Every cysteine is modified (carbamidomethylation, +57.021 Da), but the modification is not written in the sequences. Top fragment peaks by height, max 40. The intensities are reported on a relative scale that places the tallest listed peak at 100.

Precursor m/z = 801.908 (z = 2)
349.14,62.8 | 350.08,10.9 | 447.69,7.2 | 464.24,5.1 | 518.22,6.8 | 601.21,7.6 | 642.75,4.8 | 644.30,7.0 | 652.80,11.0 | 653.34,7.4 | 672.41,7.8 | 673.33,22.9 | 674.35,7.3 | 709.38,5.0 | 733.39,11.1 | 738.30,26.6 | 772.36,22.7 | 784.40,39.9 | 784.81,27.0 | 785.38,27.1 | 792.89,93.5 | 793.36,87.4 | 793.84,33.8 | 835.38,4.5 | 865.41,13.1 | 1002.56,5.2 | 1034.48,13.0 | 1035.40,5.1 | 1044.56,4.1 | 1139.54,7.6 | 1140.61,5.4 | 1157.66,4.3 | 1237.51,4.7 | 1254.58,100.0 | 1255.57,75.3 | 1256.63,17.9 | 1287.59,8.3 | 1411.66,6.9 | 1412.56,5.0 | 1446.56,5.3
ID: GLQPLAERHHDSSR
Estimated probability: 0.90
Competing matches: none
Bonds covered: 6 of 13
Measured neutral mass: 1601.801 Da
Stretches of unproven order: G1-Q3, P4-E7, S12-R14
Peak identities:
ion	m/z
b11	1254.58
precursor-H2O²⁺	792.89
b11 M+1	1255.57
y3	349.14
y6	738.30
b8	865.41
y11²⁺	652.80
y3 M+1	350.08
y11-NH3	1287.59
y5	601.21
b10	1139.54
y7²⁺	447.69
b13-NH3	1411.66
b10 M+1	1140.61
b9	1002.56
y4	464.24
b13-NH3 M+1	1412.56
b7	709.38
b11-NH3	1237.51

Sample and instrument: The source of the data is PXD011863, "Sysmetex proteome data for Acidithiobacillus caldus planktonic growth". The sample comes from Acidithiobacillus caldus. Protein cleavage by trypsin. The measurements were made on LTQ Orbitrap Elite. Low-resolution MS/MS; allow 0.5 m/z on fragment masses.